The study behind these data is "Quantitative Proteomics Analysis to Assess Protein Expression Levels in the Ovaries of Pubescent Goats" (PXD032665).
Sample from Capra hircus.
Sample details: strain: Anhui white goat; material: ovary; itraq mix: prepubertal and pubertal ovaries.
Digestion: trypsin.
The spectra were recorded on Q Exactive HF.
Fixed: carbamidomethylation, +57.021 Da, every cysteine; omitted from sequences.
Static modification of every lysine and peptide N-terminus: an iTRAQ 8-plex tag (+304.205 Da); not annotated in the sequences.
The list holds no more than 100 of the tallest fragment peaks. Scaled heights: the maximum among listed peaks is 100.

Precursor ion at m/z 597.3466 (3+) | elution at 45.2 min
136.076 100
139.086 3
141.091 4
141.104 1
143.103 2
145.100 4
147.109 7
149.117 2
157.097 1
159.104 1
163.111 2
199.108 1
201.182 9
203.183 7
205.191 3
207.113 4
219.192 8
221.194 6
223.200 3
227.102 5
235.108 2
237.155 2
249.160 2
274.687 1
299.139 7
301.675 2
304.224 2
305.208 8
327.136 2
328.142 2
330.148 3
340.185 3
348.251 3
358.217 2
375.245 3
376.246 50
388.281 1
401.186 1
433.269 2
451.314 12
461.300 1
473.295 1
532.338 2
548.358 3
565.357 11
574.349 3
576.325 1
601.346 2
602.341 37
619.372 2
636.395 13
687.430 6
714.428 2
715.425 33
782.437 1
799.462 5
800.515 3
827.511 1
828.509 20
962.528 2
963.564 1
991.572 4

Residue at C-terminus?
K, lysine.

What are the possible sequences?
APELLYYANK
Reliability: 99%
Lower-ranked matches: nothing close

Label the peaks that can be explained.
y1 451.314; y2 565.357; y3 636.395; y4 799.462; y5 962.528; b1 376.246; b2 473.295; b3 602.341; b4 715.425; b5 828.509; b6 991.572; y3-NH3 619.372; y4-NH3 782.437; a1 348.251; a3 574.349; a4 687.430; a5 800.515; internal PE-CO 199.108; internal YA-CO 207.113; internal PE 227.102; internal YA 235.108; internal PEL 340.185; Y immonium 136.076; intact tag 305.208

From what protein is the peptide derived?
Albumin (ALB, P02769, Bos taurus), residues 174 to 183 (not unique: other genes encoding it, 3).